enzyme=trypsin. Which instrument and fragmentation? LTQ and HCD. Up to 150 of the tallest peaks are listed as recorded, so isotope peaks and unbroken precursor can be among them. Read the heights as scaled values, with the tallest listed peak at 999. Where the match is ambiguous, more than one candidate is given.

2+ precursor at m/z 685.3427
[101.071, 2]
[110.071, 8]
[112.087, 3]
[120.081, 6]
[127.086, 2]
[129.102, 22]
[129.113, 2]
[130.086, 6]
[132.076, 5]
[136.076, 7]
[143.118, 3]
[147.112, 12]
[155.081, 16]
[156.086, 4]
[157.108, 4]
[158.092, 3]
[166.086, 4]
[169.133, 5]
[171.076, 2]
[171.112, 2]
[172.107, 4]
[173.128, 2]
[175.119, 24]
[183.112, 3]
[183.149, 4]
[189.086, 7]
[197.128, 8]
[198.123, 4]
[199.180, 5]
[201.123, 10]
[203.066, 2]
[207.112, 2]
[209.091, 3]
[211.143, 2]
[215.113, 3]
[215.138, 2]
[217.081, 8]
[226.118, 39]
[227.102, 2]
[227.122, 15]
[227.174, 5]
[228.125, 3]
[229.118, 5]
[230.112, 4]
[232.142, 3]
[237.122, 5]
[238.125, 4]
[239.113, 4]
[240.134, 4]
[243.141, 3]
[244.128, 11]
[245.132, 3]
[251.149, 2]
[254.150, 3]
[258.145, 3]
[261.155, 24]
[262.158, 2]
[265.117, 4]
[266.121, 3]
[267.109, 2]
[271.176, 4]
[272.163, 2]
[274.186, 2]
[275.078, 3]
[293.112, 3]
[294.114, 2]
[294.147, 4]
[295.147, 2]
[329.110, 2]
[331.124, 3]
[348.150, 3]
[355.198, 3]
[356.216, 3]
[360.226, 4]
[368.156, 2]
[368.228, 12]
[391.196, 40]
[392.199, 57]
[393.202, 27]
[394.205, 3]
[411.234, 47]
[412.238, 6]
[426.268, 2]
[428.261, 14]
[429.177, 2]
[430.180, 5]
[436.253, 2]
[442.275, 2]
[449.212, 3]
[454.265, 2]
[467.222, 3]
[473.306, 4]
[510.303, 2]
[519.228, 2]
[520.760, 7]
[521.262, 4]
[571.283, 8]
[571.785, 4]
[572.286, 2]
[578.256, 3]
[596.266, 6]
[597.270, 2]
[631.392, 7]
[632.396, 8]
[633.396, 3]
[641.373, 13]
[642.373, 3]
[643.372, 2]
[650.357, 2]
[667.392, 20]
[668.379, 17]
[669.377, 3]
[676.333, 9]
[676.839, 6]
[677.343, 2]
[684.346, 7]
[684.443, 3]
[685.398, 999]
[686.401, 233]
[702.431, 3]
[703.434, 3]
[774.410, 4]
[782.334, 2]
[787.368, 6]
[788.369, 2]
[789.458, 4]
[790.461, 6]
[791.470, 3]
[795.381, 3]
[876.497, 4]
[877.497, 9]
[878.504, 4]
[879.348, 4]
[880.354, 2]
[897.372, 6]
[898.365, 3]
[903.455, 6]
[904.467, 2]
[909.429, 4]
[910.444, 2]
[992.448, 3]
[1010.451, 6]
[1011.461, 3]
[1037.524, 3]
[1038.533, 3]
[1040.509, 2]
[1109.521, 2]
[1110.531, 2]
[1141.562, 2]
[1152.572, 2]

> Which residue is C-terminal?
Lysine, written K.

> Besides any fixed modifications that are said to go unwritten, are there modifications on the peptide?
Modifications to report: none.

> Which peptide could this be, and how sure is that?
EVTHEWDLVNK
Estimated confidence: 0.99

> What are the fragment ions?
y2: 261.16
y1-H2O: 129.10
y1: 147.11
y2-NH3: 244.13
a2: 201.12
prec-H2O²⁺: 676.33
immonium H: 110.07
y9²⁺: 571.28
y8²⁺: 520.76
prec-H2O²⁺ M+1: 676.84
b7: 897.37
b5: 596.27
b8: 1010.45
y1-NH3: 130.09
y7: 903.46
b2: 229.12
y4: 473.31
y3: 360.23
y8²⁺ M+1: 521.26
y6: 774.41
y9²⁺ M+1: 571.79
b8-H2O: 992.45
b5-H2O: 578.26
b8 M+1: 1011.46
b4: 467.22
b4-H2O: 449.21
y2-NH3 M+1: 245.13
prec-H2O²⁺ M+2: 677.34
b9: 1109.52
y8: 1040.51
int. THE: 368.16
y9: 1141.56
y2 M+1: 262.16
y9²⁺ M+2: 572.29
b9 M+1: 1110.53
b5 M+1: 597.27